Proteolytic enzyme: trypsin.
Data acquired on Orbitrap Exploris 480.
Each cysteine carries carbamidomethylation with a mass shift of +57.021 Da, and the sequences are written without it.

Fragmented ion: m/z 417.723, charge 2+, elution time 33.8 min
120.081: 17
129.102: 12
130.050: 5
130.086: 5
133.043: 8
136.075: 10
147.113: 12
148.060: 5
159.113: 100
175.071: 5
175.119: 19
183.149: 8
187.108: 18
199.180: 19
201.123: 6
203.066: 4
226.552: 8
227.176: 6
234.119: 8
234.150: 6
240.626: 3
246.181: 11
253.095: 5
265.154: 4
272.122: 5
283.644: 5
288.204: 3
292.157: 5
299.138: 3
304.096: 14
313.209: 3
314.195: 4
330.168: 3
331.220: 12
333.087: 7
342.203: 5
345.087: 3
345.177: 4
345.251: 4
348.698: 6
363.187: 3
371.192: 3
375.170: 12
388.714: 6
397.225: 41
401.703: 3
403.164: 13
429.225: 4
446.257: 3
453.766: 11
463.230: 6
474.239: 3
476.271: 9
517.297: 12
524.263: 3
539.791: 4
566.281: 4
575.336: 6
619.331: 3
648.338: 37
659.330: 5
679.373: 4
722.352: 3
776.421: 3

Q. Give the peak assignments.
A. {"y1 +K": 147.113, "y2 +V": 246.181, "y3 +V": 345.251, "y5 +GD": 517.297, "y6 +M": 648.338, "b2 +SV": 187.108, "b4 +MG": 375.170, "y1-H2O": 129.102, "y1-NH3": 130.086, "a2": 159.113, "internal-GDV": 272.122, "internal-MGD": 304.096, "internal-GDVV": 371.192, "internal-VMGD": 403.164}

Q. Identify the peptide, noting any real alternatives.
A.
1. SVMGDVVK - very high

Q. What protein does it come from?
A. Anti-sigma factor antagonist (Ferpe_0996, H9UC62), residues 4 to 11.

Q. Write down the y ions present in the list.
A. y1, y2, y3, y5 and y6.